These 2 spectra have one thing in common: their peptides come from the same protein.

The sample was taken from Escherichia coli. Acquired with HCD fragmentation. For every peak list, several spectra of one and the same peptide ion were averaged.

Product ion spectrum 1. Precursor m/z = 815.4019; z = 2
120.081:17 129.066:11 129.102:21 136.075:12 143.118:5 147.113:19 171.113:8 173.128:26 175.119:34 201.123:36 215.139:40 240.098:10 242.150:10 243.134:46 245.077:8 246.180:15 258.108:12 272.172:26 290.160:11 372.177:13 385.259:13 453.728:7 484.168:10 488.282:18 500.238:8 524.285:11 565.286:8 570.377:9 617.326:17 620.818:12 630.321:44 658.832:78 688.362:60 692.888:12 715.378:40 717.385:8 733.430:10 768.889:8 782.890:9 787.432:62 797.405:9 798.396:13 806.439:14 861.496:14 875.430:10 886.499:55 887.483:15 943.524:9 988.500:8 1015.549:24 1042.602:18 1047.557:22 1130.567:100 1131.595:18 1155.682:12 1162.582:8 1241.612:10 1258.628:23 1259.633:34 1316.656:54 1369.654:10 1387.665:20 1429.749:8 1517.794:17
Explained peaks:
mz,ion
175.119,y1
488.282,y4
617.326,y5
688.362,y6
787.432,y7
886.499,y8
1015.549,y9
1130.567,y10
1258.628,y11
1387.665,y12
243.134,b2
372.177,b3
500.238,b4
1241.612,y11-NH3
620.818,y11-H2O++
1369.654,y12-H2O
215.139,a2
143.118,VA-CO internal
171.113,VA internal
240.098,EQ-H2O internal
245.077,N(deam)E internal
258.108,EQ internal
1259.633,y11 M+1
Leading candidate: LEEQN(deam)EVVAEAIER (confidence 0.99)

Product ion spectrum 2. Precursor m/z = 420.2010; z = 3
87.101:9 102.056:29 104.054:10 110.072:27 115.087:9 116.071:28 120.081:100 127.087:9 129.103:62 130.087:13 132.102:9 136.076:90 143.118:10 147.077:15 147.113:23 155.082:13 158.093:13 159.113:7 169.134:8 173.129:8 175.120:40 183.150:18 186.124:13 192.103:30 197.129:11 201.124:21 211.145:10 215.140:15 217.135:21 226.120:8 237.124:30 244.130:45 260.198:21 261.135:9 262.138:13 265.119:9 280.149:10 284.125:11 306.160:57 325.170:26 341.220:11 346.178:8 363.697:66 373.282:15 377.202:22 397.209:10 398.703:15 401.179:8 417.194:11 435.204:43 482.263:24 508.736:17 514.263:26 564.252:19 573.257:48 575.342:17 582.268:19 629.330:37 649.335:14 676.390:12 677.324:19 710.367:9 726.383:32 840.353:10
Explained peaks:
mz,ion
175.120,y1
306.160,y2
435.204,y3
582.268,y4
508.736,y7++
573.257,y8++
514.263,b4
677.324,b5
158.093,y1-NH3
417.194,y3-H2O
215.140,a2
649.335,a5
401.179,ERD internal
102.056,E immonium
104.054,M immonium
120.081,F immonium
136.076,Y immonium
Leading candidate: LERDYFEMR (confidence 0.99)

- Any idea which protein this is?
  Chromosome partition protein MukB (mukB, P22523).

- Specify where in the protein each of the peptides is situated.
  LEEQNEVVAEAIER (364-377), LERDYFEMR (1099-1107).

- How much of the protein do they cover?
  23 of 1486 residues; coverage 2%.